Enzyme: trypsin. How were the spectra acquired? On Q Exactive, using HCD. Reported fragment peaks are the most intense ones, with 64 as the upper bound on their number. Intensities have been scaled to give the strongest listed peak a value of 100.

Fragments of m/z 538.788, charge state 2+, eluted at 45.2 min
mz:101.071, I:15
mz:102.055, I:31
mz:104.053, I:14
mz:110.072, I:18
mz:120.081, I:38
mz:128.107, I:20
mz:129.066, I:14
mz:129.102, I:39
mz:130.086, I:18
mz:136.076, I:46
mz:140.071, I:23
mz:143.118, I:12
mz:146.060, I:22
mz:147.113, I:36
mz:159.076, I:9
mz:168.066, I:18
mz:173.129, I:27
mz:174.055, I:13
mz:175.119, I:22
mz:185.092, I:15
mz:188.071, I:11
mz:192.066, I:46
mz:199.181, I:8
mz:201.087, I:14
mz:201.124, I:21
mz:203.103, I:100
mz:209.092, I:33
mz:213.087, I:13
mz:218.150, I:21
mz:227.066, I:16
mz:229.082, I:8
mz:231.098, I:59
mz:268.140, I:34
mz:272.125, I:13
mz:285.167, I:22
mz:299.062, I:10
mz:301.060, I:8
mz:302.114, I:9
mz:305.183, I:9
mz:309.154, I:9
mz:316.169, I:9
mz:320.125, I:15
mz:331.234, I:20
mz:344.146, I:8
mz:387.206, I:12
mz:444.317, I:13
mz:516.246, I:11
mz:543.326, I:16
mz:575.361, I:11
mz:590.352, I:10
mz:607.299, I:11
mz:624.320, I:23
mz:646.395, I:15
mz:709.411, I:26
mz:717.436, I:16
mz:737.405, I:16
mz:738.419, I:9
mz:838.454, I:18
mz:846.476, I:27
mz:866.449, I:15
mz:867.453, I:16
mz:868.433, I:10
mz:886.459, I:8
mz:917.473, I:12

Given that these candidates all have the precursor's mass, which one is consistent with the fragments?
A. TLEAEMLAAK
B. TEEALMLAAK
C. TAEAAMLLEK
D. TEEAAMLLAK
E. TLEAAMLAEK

Result: D, TEEAAMLLAK.

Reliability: 99%
Peak labels: 203.103 -> a2 | 231.098 -> b2 | 129.102 -> y1-H2O | 147.113 -> y1 | 102.055 -> Imm-E | 846.476 -> y8 | 218.150 -> y2 | 201.124 -> y2-NH3 | 331.234 -> y3 | 130.086 -> y1-NH3 | 717.436 -> y7 | 646.395 -> y6 | 104.053 -> Imm-M | 213.087 -> b2-H2O | 444.317 -> y4 | 272.125 -> int(EAA) | 387.206 -> int(AAML) | 575.361 -> y5 | 316.169 -> int(AML)